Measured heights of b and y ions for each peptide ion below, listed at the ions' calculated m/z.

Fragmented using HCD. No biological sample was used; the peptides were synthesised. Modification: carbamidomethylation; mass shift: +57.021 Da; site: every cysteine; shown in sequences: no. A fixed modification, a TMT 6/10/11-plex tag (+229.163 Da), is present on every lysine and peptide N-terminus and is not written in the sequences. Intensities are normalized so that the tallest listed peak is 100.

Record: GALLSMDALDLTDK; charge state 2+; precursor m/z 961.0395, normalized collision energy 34
287.192	11 b1
358.229	36 b2
376.276	100 y1
471.313	52 b3
491.303	14 y2
584.397	38 b4
592.350	15 y3
671.429	18 b5
705.434	35 y4
802.469	7 b6
820.461	12 y5
917.496	34 b7
933.545	6 y6
988.534	11 b8
1004.583	18 y7
1101.618	7 b9
1119.609	7 y8
1216.645	17 b10
1250.650	4 y9
1329.729	3 b11
1337.682	10 y10
1430.776	1 b12
1450.766	5 y11
1545.803	7 b13
1563.850	3 y12

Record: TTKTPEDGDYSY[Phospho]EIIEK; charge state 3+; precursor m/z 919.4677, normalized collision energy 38
331.218	12 b1
376.276	60 y1
395.265	12 b3^2+
432.266	5 b2
445.789	20 b4^2+
505.318	60 y2
558.837	21 b6^2+
616.350	100 b7^2+
618.402	58 y3
644.861	8 b8^2+
702.375	85 b9^2+
731.486	23 y4
783.906	16 b10^2+
789.523	7 b3
827.422	17 b11^2+
860.529	18 y5
890.571	10 b4
948.937	5 b12^2+
1013.458	21 b13^2+
1070.000	6 b14^2+
1103.559	6 y6
1116.667	2 b6
1190.591	8 y7
1231.693	7 b7
1353.654	8 y8
1403.742	5 b9
1525.703	7 y10
1640.729	2 y11
1866.825	2 y13

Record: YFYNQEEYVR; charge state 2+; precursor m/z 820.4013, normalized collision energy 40
175.119	100 y1
274.187	13 y2
393.234	77 b1
437.251	38 y3
540.302	59 b2
566.293	24 y4
695.336	5 y5
703.365	26 b3
817.408	20 b4
823.394	4 y6
937.437	7 y7
945.467	11 b5
1074.509	9 b6
1100.501	8 y8
1203.552	7 b7
1247.569	7 y9

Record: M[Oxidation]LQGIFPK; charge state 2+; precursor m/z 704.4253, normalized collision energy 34
376.276	15 y1
377.206	23 b1
473.328	100 y2
490.290	9 b2
618.348	8 b3
620.397	32 y3
675.370	5 b4
733.481	4 y4
788.454	7 b5
790.502	14 y5
918.561	6 y6
935.522	6 b6
1031.645	6 y7

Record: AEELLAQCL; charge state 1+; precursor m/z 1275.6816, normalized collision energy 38
292.133	4 y2
301.207	13 b1
430.250	27 b2
559.292	100 b3
672.377	73 b4
785.461	41 b5
856.498	18 b6
984.556	5 b7

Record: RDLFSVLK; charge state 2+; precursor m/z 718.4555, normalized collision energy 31
376.276	100 y1
386.271	84 b1
474.279	4 b6^2+
489.360	49 y2
501.298	72 b2
530.821	8 b7^2+
588.428	15 y3
614.382	13 b3
675.460	25 y4
761.451	15 b4
822.529	23 y5
848.483	7 b5
935.613	69 y6
947.551	20 b6
1050.640	78 y7
1060.635	46 b7

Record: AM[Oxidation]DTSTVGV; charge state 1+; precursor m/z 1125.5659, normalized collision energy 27
301.207	11 b1
448.243	12 b2
563.270	43 b3
664.317	22 b4
751.349	24 b5
852.397	47 b6
951.465	100 b7
1008.487	22 b8

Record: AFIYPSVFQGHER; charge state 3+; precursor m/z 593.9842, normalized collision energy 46
175.119	18 y1
221.114	1 y3^2+
301.207	47 b1
304.162	6 y2
441.220	4 y3
448.276	100 b2
498.242	13 y4
561.360	55 b3
626.300	7 y5
724.423	17 b4
773.369	11 y6
872.437	3 y7
908.508	2 b6
959.469	4 y8
1056.522	3 y9

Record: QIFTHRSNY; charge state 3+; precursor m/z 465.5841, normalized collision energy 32
120.081	67 Imm-F
182.081	20 y1
338.662	11 y5^2+
358.229	74 b1
389.186	5 y6^2+
471.313	100 b2
506.798	84 b6^2+
539.257	18 y4
550.314	5 b7^2+
607.336	19 b8^2+
618.381	29 b3
676.316	51 y5
719.429	16 b4
777.364	56 y6
924.432	16 y7